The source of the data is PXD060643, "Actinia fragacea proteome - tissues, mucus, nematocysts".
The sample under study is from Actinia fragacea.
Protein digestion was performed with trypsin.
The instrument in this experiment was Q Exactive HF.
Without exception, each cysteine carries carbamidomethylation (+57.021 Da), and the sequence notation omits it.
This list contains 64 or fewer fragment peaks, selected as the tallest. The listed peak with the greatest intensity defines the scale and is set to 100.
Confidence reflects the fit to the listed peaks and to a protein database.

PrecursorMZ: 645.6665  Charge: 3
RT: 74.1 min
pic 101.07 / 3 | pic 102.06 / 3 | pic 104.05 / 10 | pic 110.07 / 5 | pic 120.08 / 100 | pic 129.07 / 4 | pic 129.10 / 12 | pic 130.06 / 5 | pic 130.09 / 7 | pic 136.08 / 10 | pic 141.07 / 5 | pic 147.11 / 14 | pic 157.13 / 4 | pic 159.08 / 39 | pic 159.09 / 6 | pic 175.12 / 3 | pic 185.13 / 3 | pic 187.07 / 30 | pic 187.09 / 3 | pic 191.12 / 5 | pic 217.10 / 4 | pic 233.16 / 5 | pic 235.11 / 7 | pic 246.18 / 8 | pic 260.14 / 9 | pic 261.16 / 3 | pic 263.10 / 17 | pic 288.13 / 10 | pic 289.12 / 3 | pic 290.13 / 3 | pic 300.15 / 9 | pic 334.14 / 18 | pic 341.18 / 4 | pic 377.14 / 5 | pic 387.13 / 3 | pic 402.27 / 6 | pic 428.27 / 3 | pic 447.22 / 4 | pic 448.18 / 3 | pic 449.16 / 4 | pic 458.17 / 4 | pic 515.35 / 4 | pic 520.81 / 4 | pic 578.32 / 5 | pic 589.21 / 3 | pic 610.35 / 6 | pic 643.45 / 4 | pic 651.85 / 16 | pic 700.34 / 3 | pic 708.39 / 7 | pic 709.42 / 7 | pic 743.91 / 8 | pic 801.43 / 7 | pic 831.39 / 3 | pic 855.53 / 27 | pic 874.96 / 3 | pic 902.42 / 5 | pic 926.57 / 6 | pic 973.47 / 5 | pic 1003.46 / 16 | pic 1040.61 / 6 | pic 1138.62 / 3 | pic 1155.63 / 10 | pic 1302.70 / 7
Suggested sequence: DAFDALFDNAPDKLGVVK
Match confidence: 0.99
Elemental formula: C88H135N21O28
Error: -0.5 ppm
Share of listed intensity explained: 75%
Backbone bonds with an ion: 14 of 17
Protein: Beta-parvin-like (LOC116288996, A0A6P8HGM1)
Protein positions: 254-271
Neutral mass: 1933.978 Da
Residues whose order the peaks leave open: D1-A2, P11-D12, G15-V16
Fragment ions: [(120.08, "immonium F"), (129.10, "y1-18"), (130.09, "y1-17"), (147.11, "y1"), (157.13, "internal AL-28"), (159.08, "a2"), (185.13, "internal AL"), (187.07, "b2"), (233.16, "internal LF-28"), (235.11, "internal FD-28"), (246.18, "y2"), (261.16, "internal LF"), (263.10, "internal FD"), (300.15, "internal DAL"), (334.14, "b3"), (341.18, "internal PDK"), (377.14, "internal FDN"), (402.27, "y4"), (428.27, "y8^2+"), (447.22, "internal FDAL"), (448.18, "internal FDNA"), (449.16, "b4"), (515.35, "y5"), (520.81, "y10^2+"), (578.32, "y11^2+"), (610.35, "internal PDKLGV"), (643.45, "y6"), (651.85, "y12^2+"), (708.39, "y13^2+"), (743.91, "y14^2+"), (801.43, "y15^2+"), (855.53, "y8"), (874.96, "y16^2+"), (926.57, "y9"), (1040.61, "y10"), (1138.62, "y11-17"), (1155.63, "y11"), (1302.70, "y12")]